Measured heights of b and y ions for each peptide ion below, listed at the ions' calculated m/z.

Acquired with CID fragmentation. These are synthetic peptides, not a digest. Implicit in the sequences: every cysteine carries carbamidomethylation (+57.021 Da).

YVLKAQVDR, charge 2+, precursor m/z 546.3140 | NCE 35
175.119 80 (y1)
259.140 1 (y4^2)
263.139 294 (b2)
288.181 2 (b5^2)
290.146 31 (y2)
352.211 2 (b6^2)
358.706 131 (y6^2)
376.223 77 (b3)
389.214 61 (y3)
401.745 1 (b7^2)
415.248 737 (y7^2)
459.258 10 (b8^2)
464.782 134 (y8^2)
504.318 41 (b4)
517.273 235 (y4)
575.355 72 (b5)
588.310 1000 (y5)
703.414 31 (b6)
716.405 449 (y6)
802.482 25 (b7)
829.489 552 (y7)
917.509 168 (b8)
928.557 10 (y8)

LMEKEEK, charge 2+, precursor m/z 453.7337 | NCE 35
147.113 86 (y1)
245.132 187 (b2)
251.638 9 (b4^2)
267.150 26 (y4^2)
276.155 426 (y2)
316.160 29 (b5^2)
331.671 132 (y5^2)
374.174 100 (b3)
397.192 384 (y6^2)
405.198 180 (y3)
502.269 135 (b4)
533.293 216 (y4)
631.312 625 (b5)
662.336 1000 (y5)
760.355 193 (b6)
793.376 207 (y6)

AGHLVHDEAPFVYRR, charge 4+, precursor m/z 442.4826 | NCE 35
129.066 9 (b2)
166.114 5 (y2^2)
175.119 37 (y1)
190.108 1 (b4^2)
198.455 1 (y4^3)
244.126 50 (b7^3)
247.478 5 (y5^3)
247.645 5 (y3^2)
266.125 80 (b3)
279.829 17 (y6^3)
287.140 3 (b8^3)
297.180 14 (y4^2)
303.508 37 (y7^3)
308.172 271 (b6^2)
310.819 2 (b9^3)
331.220 10 (y2)
343.170 1 (b10^3)
346.522 2 (y8^3)
365.685 227 (b7^2)
370.714 11 (y5^2)
379.209 61 (b4)
384.865 17 (y9^3)
392.193 6 (b11^3)
419.240 288 (y6^2)
425.216 887 (b12^3)
430.551 798 (y10^3)
454.759 381 (y7^2)
463.574 241 (y11^3)
465.725 103 (b9^2)
478.277 76 (b5)
479.570 19 (b13^3)
494.283 48 (y3)
501.269 556 (y12^3)
514.251 283 (b10^2)
519.280 361 (y8^2)
531.604 39 (b14^3)
546.955 1000 (y13^3)
565.962 300 (y14^3)
576.793 734 (y9^2)
587.786 47 (b11^2)
593.352 8 (y4)
615.336 24 (b6)
637.320 7 (b12^2)
645.323 155 (y10^2)
694.857 154 (y11^2)
718.852 2 (b13^2)
730.363 2 (b7)
740.420 3 (y5)
751.399 78 (y12^2)
796.902 1 (b14^2)
837.473 3 (y6)
859.406 4 (b8)
908.510 1 (y7)
930.443 14 (b9)
1037.553 1 (y8)
1152.580 1 (y9)
1174.564 1 (b11)